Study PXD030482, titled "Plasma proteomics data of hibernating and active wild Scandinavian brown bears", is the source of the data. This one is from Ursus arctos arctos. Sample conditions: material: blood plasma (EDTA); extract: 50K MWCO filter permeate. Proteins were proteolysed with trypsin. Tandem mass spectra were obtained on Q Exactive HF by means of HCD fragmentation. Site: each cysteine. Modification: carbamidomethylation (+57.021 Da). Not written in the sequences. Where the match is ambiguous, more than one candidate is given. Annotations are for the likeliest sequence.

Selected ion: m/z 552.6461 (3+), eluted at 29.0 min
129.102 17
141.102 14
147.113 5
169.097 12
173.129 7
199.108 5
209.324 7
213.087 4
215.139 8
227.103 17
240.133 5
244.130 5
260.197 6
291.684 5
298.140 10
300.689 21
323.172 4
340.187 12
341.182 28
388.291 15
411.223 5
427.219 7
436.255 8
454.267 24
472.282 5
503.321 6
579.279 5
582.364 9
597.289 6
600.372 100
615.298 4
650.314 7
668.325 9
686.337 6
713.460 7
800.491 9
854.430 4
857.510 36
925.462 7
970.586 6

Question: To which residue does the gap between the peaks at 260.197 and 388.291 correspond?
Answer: Measured gap 128.094 versus residue mass 128.095: a match to lysine (K).

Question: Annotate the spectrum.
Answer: {"147.113": "y1", "260.197": "y2", "388.291": "y3", "503.321": "y4", "600.372": "y5", "300.689": "y5²⁺", "713.460": "y6", "800.491": "y7", "857.510": "y8", "970.586": "y9", "169.097": "b2", "298.140": "b3", "411.223": "b4", "686.337": "b7", "129.102": "y1-H2O", "582.364": "y5-H2O", "291.684": "y5-H2O²⁺", "668.325": "b7-H2O", "925.462": "b10-H2O", "141.102": "a2", "199.108": "int PE-CO", "213.087": "int PD", "215.139": "int TL", "227.103": "int PE", "244.130": "int DK", "340.187": "int PEI", "341.182": "int PDK", "427.219": "int PEIS", "454.267": "int IPDK", "615.298": "int PEISST"}

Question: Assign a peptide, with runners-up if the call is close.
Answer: APEISSTLGSIPDKLK, 99%